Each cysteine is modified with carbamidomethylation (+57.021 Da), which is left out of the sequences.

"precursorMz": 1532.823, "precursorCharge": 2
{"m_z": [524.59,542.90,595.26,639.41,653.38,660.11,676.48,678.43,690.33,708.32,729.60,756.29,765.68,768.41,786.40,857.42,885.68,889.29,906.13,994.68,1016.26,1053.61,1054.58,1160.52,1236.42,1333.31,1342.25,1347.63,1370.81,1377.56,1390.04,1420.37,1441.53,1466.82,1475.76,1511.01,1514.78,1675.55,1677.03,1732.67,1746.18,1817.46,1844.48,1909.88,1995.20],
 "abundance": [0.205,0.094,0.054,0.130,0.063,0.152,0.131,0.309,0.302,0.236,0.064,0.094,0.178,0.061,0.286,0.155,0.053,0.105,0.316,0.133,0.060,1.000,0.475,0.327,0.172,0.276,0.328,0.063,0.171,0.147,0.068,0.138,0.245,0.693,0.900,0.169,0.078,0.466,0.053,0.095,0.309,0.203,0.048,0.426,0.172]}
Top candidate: DPVAPTVLIFPPAADQVATGTVTIVCVANK
Estimated probability: 0.90
Modified residues: only the fixed ones | Molecular formula: C138H226N34O42S | Cleavages seen: 6 of 29 | Residues the ladder does not order: D1-V3, A4-I9, F10-P12, D15-V17, A18-I24, V25-K30
What each peak is:
1675.55: y16
906.13: b9
690.33: y6
1333.31: y13
1817.46: y18
1377.56: y27++
889.29: b9-NH3

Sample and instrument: The sample was sourced from Homo sapiens. Sample details: strain: MCF-7; material: cells; extract: immunoprecipitate, in-gel trypsin digest. Proteins were cut into peptides with trypsin. MS2 resolution: low (0.5 m/z tolerance).